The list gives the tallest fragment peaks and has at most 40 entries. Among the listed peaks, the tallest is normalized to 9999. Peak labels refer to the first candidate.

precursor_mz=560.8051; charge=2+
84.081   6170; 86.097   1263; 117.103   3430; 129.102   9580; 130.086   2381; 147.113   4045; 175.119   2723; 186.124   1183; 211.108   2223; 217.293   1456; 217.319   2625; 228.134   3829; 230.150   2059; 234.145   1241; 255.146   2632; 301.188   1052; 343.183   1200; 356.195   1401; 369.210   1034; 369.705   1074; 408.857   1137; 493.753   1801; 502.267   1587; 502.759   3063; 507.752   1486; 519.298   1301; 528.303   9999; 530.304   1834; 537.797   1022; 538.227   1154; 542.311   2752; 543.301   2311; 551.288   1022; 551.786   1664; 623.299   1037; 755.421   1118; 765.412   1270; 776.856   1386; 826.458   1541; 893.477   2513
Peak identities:
147.11  y1 +K
765.41  y6
893.48  y7 +Q
228.13  b2 +VQ
356.20  b3 +Q
129.10  y1-H2O
130.09  y1-NH3
502.27  y8-H2O++
502.76  y8-NH3++
211.11  b2-NH3
84.08  Imm-K-NH3
86.10  Imm-L/I
Best match: VQQLM[+15.9949]TKEK - 0.90
Elemental formula: C47H85N13O16S
Error: -0.1 ppm
Backbone bonds with an ion: 3 of 8
Measured neutral mass: 1119.596 Da

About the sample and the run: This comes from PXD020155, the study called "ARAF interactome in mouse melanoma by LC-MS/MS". Derived from Mus musculus. Experimental condition: strain: NRAS-mutated mouse melanoma cells; material: cultured melanoma cells; medium: HAM F-12 with 10% fetal bovine serum; extract: anti-ARAF immunoprecipitation, on-bead tryptic digest. Digestion was done with trypsin. The peptide ions were fragmented by HCD; the mass spectrometer was Q Exactive HF-X.